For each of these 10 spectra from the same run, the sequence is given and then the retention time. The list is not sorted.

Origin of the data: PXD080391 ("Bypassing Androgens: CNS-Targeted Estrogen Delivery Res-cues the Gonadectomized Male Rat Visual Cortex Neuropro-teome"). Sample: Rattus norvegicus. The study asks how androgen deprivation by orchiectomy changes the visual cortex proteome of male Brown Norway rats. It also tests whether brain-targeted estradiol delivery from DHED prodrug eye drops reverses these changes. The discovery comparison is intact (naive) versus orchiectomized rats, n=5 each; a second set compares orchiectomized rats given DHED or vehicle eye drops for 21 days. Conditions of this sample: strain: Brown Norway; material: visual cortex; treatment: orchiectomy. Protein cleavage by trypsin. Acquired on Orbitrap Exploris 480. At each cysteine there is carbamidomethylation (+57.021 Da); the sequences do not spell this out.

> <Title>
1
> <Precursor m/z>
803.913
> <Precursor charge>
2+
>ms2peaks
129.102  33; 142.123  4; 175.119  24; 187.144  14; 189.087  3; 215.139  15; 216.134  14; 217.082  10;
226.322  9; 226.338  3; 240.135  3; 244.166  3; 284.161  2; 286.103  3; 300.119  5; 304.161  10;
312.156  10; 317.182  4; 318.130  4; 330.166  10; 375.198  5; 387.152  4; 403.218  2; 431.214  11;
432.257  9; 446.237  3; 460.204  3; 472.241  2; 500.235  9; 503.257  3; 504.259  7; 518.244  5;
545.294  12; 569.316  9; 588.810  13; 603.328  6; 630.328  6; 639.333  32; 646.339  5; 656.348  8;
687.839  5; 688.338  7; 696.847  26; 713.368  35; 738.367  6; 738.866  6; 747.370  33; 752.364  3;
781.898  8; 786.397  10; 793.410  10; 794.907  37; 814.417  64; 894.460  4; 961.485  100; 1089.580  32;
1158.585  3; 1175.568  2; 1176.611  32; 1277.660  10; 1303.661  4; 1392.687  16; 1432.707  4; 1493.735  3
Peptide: LTDTSKFTGSHKER (secure)
Assignments:
175.119  y1
187.144  a2
189.087  internal TS
215.139  b2
216.134  internal SK
217.082  internal TD
300.119  internal TDT-H2O
304.161  y2
312.156  b3-H2O
317.182  internal TSK
318.130  internal TDT
330.166  b3
403.218  a4
431.214  b4
432.257  y3
472.241  y8-H2O++
500.235  b5-H2O
518.244  b5
545.294  y9++
569.316  y4
588.810  y10++
630.328  y11-H2O++
639.333  y11++
646.339  b6
656.348  y5
687.839  y12-H2O++
688.338  y12-NH3++
696.847  y12++
713.368  y6
738.367  y13-H2O++
738.866  y13-H2O++ M+1
747.370  y13++
793.410  b7
794.907  p-H2O++
814.417  y7
894.460  b8
961.485  y8
1089.580  y9
1175.568  b11
1176.611  y10
1277.660  y11
1303.661  b12
1392.687  y12
1432.707  b13
1493.735  y13
Elution time: 18.6 minutes

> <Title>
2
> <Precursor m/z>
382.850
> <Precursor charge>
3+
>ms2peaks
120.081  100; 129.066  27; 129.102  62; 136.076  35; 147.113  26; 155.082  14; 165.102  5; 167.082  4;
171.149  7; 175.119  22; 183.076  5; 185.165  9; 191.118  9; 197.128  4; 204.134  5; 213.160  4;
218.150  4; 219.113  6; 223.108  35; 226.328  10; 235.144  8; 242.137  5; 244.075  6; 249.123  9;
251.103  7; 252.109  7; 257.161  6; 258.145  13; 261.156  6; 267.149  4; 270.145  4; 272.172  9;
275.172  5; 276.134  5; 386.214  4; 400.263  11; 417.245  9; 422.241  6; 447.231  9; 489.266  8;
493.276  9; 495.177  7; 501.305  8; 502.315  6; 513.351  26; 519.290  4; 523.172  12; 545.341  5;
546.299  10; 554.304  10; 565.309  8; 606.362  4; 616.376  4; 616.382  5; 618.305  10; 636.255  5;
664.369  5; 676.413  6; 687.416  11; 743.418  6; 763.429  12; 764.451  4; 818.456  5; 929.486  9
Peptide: ECNHLAFQK (secure)
Assignments:
120.081  F immonium
129.102  y1-H2O
147.113  y1
257.161  y2-H2O
258.145  y2-NH3
275.172  y2
422.241  y3
493.276  y4
523.172  b4-H2O
606.362  y5
636.255  b5-H2O
743.418  y6
Elution time: 25.0 minutes

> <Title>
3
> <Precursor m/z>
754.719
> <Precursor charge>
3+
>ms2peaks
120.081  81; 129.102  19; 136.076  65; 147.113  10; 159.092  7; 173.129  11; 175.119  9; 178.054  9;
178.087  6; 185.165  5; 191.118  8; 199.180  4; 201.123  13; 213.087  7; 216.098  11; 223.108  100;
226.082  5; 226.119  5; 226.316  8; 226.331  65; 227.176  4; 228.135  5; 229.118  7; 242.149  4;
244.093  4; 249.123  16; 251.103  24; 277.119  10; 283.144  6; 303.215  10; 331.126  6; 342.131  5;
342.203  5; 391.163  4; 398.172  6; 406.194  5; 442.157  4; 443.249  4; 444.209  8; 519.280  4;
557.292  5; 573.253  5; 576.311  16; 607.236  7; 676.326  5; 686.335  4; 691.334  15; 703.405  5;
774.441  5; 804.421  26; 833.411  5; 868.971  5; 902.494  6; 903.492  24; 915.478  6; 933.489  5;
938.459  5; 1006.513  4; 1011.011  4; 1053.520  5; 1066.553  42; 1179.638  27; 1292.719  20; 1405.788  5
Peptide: SYFENTDILIYVIDSADRK (probable)
Assignments:
120.081  F immonium
129.102  y1-H2O
136.076  Y immonium
147.113  y1
199.180  internal IL-CO
201.123  internal DI-CO
216.098  internal NT
223.108  a2
226.082  internal EN-H2O
227.176  internal IL
229.118  internal DI
244.093  internal EN
249.123  internal FE-CO
251.103  b2
277.119  internal FE
303.215  y2
331.126  internal NTD
342.203  internal DIL
391.163  internal FEN
398.172  b3
443.249  internal TDIL
444.209  internal NTDI
576.311  y5
691.334  y6
703.405  y12++
804.421  y7
903.492  y8
1006.513  y17++
1066.553  y9
1179.638  y10
1292.719  y11
Elution time: 98.2 minutes

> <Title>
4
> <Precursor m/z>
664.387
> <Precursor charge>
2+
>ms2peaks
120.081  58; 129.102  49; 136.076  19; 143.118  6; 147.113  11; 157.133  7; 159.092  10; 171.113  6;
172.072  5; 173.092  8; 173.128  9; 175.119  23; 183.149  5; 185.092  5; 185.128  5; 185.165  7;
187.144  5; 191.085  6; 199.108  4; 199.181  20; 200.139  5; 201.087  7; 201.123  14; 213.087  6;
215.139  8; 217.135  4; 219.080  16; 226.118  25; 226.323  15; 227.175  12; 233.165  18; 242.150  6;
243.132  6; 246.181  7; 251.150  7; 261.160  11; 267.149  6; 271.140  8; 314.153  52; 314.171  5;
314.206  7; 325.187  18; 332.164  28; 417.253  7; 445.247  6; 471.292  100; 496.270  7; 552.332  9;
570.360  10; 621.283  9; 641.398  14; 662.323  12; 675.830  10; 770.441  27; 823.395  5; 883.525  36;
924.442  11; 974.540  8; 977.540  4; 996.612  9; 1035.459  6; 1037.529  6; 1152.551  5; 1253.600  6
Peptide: MSLILEAVPQVK (secure)
Assignments:
129.102  y1-H2O
147.113  y1
191.085  a2
219.080  b2
246.181  y2
314.153  b3-H2O
314.171  internal LEA
314.206  internal SLI
325.187  internal VPQ
332.164  b3
445.247  b4
471.292  y4
570.360  y5
641.398  y6
770.441  y7
883.525  y8
996.612  y9
Another precursor seems to contribute: LFVGNLPTDITEEDFKR [z=3] - y1 175.119, b2 261.160, b4 417.253, y6 823.395, y7 924.442, y8 1037.529, y9 1152.551, y10 1253.600
Elution time: 74.7 minutes

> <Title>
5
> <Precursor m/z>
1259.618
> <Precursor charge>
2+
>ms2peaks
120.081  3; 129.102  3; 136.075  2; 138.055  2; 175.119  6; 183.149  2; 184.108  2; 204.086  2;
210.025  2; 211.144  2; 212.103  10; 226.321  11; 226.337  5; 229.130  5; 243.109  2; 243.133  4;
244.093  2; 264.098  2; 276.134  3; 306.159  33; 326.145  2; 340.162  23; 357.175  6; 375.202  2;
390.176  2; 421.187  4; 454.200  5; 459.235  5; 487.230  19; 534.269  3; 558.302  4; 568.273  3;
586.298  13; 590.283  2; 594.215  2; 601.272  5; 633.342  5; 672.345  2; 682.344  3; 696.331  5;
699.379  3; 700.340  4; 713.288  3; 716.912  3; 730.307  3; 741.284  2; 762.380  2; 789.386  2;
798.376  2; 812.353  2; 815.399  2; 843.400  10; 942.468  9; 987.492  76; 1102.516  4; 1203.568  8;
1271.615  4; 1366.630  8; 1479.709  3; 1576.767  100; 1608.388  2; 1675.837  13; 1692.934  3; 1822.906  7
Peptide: IENPNQFVPLYTDPQEVLDMR (secure)
Assignments:
120.081  F immonium
136.075  Y immonium
175.119  y1
183.149  internal PL-CO
184.108  internal NP-CO
211.144  internal PL
212.103  internal NP
243.109  internal NQ
243.133  b2
244.093  internal EN
276.134  internal QF
306.159  y2
326.145  internal NPN
340.162  internal PNQ
357.175  b3
375.202  internal QFV
390.176  internal NQF
421.187  y3
487.230  internal PNQF
534.269  y4
568.273  b5
586.298  internal PNQFV
590.283  internal PLYTD
633.342  y5
682.344  internal PQEVLD
696.331  b6
762.380  y6
815.399  a7
843.400  b7
942.468  b8
987.492  y8
1102.516  y9
1203.568  y10
1366.630  y11
1479.709  y12
1576.767  y13
1675.837  y14
1822.906  y15
Elution time: 94.8 minutes

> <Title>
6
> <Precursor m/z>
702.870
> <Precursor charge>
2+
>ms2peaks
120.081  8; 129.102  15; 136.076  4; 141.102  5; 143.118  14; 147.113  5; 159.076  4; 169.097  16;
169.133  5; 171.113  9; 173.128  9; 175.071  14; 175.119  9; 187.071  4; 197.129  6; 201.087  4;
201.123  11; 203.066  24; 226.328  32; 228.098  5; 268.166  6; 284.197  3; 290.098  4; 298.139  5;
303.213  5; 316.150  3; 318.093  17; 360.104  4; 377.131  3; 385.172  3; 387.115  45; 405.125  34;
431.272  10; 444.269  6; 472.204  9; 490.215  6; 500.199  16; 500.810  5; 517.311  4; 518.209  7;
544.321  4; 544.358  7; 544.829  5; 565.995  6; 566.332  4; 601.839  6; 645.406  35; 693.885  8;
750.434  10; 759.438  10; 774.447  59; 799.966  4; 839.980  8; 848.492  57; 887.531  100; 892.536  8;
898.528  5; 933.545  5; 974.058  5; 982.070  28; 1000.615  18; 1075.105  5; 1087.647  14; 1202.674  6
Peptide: DSDSILETLQRK (secure)
Assignments:
129.102  y1-H2O
147.113  y1
173.128  internal SI-CO
175.071  a2
201.123  internal SI
203.066  b2
290.098  a3
298.139  internal DSI-H2O
303.213  y2
316.150  internal DSI
318.093  b3
377.131  a4
387.115  b4-H2O
405.125  b4
431.272  y3
444.269  y7++
490.215  a5
500.199  b5-H2O
500.810  y8++
518.209  b5
544.321  y9++
544.358  y4
601.839  y10++
645.406  y5
774.447  y6
887.531  y7
1000.615  y8
1087.647  y9
1202.674  y10
Elution time: 57.2 minutes

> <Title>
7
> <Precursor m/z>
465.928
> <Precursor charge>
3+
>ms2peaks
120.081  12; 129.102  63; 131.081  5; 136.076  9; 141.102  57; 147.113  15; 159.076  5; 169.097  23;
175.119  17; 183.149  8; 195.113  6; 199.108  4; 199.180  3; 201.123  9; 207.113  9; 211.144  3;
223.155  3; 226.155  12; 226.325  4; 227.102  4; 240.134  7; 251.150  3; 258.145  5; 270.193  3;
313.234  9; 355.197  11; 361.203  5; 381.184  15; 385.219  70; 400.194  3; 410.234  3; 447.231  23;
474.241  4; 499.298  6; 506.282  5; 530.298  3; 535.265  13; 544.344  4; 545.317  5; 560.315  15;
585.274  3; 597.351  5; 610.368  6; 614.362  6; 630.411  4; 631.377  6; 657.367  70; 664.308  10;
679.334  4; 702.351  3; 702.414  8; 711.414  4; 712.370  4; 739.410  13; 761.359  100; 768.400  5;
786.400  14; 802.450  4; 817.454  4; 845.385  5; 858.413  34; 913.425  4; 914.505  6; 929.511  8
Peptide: RLDPKEPLGSQR (secure)
Assignments:
175.119  y1
240.134  internal LGS-H2O
258.145  internal LGS
270.193  b2
355.197  internal PKE
361.203  b6-H2O++
385.219  b3
447.231  y4
506.282  y9++
560.315  y5
610.368  b5
657.367  y6
711.414  a6
739.410  b6
768.400  y7-H2O
914.505  y8
Another precursor seems to contribute: APPESLCR [z=2] - b2 169.097, y4 535.265, y5 664.308, y6 761.359, y7 858.413
Elution time: 26.5 minutes

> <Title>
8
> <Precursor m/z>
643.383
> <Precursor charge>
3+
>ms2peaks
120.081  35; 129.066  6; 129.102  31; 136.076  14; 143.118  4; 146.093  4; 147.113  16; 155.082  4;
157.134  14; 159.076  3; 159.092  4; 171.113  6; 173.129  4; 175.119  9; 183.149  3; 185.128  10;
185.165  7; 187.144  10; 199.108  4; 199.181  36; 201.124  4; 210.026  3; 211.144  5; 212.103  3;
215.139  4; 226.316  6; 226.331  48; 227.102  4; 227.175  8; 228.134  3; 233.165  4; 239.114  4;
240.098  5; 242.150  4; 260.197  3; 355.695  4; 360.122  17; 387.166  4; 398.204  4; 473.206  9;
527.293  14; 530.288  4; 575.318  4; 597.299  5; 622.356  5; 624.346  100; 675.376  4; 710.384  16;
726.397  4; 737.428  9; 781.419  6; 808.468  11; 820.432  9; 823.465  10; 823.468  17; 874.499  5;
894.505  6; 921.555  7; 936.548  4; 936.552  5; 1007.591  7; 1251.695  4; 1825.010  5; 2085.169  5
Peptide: ALPTAQAGALLLALPPASPR (secure)
Assignments:
157.134  a2
175.119  y1
185.128  b2
242.150  internal GAL
398.204  internal PTAQ
527.293  y5
624.346  y6
710.384  b8
737.428  y7
781.419  b9
808.468  y8
894.505  b10
921.555  y9
1007.591  b11
Elution time: 86.6 minutes

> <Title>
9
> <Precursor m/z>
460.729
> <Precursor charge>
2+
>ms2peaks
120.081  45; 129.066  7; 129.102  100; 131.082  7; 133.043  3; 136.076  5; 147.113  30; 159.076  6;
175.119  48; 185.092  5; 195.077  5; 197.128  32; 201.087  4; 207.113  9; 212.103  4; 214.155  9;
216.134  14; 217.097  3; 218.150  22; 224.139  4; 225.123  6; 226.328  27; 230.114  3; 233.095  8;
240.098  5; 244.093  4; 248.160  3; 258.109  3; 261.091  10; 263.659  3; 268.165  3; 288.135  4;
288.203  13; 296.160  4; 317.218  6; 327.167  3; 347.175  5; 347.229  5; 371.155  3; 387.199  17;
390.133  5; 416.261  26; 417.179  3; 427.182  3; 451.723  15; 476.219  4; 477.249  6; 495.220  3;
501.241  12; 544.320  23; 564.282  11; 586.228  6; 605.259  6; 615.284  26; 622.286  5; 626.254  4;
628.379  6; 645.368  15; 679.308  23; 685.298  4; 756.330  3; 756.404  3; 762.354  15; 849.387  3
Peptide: QLDSCVAK (secure)
Assignments:
129.102  y1-H2O
133.043  C(cam) immonium
147.113  y1
214.155  a2
218.150  y2
224.139  b2-H2O
225.123  b2-NH3
317.218  y3
427.182  b4-NH3
451.723  p-H2O++
477.249  y4
564.282  y5
586.228  b5-H2O
679.308  y6
685.298  b6-H2O
756.330  b7-H2O
Another precursor seems to contribute: SKMEEQTQQIR [z=3] - y1 175.119, b2 216.134, y2 288.203, b3 347.175, y3 416.261, b4 476.219, y4 544.320, b5 605.259, y5 645.368
Elution time: 21.4 minutes

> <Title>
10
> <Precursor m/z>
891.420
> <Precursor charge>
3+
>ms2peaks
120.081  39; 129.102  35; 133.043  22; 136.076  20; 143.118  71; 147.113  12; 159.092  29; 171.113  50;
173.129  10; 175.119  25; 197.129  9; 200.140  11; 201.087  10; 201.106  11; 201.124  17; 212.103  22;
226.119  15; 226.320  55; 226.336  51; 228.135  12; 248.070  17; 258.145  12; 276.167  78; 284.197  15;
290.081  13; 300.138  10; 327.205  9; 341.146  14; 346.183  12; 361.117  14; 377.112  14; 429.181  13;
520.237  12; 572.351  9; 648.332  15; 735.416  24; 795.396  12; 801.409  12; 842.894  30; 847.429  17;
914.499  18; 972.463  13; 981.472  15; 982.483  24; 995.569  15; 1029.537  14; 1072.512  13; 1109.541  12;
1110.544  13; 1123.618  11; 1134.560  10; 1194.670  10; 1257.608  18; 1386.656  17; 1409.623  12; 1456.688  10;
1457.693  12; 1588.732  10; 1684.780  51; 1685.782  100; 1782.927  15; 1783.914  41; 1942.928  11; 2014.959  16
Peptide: GILSCEASAVPMAEFQWFKEDTR (secure)
Assignments:
120.081  F immonium
133.043  C(cam) immonium
143.118  a2
159.092  W immonium
171.113  b2
175.119  y1
258.145  internal SAV
276.167  y2
284.197  b3
300.138  internal PMA
361.117  internal CEA
377.112  internal SCE
429.181  internal PMAE
520.237  y4
648.332  y5
795.396  y6
842.894  y13++
981.472  y7
1109.541  y8
1110.544  y8 M+1
1456.688  y11
1457.693  y11 M+1
1684.780  y13
1685.782  y13 M+1
Another precursor seems to contribute: WGTDEAQFIYILGNR [z=2] - y3 346.183, y5 572.351, y6 735.416, y8 995.569, y10 1194.670
Elution time: 90.9 minutes